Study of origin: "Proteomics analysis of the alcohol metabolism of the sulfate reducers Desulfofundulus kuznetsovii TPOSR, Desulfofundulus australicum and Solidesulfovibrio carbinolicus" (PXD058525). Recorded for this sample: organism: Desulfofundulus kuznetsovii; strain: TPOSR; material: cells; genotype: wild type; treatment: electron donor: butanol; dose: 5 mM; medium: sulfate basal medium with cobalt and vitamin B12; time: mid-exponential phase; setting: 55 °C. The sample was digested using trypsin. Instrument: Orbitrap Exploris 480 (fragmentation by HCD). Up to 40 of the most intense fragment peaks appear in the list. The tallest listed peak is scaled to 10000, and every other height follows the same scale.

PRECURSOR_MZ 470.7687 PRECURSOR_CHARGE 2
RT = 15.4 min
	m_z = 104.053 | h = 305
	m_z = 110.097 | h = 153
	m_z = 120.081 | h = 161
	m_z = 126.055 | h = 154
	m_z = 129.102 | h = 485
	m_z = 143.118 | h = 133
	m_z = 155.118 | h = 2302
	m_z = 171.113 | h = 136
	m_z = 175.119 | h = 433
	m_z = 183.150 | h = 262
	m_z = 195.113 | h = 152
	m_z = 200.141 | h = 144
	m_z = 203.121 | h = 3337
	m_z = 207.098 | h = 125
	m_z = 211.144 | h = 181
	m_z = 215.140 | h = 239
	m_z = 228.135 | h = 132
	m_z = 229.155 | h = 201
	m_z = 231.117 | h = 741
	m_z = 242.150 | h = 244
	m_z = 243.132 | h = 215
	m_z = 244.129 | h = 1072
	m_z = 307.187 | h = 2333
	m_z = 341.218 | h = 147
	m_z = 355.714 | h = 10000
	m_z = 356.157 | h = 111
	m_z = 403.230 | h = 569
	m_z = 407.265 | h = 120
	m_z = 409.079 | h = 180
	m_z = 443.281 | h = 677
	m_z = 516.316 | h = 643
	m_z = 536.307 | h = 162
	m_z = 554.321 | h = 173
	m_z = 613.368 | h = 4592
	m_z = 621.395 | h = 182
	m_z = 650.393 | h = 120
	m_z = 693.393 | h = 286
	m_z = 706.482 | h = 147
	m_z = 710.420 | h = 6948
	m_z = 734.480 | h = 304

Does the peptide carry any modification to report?
Modifications to report: none.

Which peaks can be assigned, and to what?
y(1)+ +R 175.119, y(3)+ +VE 403.230, y(4)+ +I 516.316, y(5)+ +P 613.368, y(5)++ 307.187, y(6)+ +P 710.420, y(6)++ 355.714, b(2)+ +VM 231.117, y(6)-NH3+ 693.393, a(2)+ 203.121, int PI-CO 183.150, int PP 195.113, int PI 211.144, int PPIV 407.265, int PPIVE 536.307, M immonium 104.053

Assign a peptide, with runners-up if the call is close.
VMPPIVER - 0.99

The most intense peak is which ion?
m/z 355.714: y(6)++, the last 6 residues (PPIVER), charge 2+.

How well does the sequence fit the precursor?
Theoretical m/z = 470.7679, thus error = +1.8 ppm.

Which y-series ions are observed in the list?
y1, y3, y4, y5 and y6.

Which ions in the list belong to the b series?
b2.